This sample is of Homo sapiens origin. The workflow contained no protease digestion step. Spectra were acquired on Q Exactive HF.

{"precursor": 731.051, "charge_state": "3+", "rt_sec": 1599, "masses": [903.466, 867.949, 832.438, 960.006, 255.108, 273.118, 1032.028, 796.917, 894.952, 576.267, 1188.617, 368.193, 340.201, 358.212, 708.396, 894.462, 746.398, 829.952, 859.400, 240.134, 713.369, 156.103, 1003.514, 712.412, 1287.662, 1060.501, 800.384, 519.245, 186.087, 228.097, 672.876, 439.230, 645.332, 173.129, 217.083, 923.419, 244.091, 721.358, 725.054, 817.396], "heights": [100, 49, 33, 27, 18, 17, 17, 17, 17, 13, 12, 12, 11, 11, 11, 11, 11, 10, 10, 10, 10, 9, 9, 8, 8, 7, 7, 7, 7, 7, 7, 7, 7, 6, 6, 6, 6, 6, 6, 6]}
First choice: GAGSIAAATGFVKKDQLGKNEE 0.99
Calculated monoisotopic mass: 2190.1281 Da | Bond coverage: 12 of 21 | Source protein: Alpha-synuclein (SNCA, P37840) | Location: 84-105 | Protein's organism: Homo sapiens | Order not shown by the fragments: G1-A2, G10-V12, K13-D15, Q16-L17, K19-E22
Annotation:
903.466: y17(2+)
867.949: y16(2+)
832.438: y15(2+)
960.006: y18(2+)
255.108: b4-18
273.118: b4
1032.028: y20(2+)
796.917: y14(2+)
894.952: y17-17(2+)
576.267: y5
1188.617: y10
368.193: b5-18
894.462: y17-18(2+)
746.398: y13(2+)
1003.514: b12
800.384: y7-17
519.245: y4
186.087: b3
439.230: b6-18
244.091: internal DQ
725.054: prec-18(3+)
817.396: y7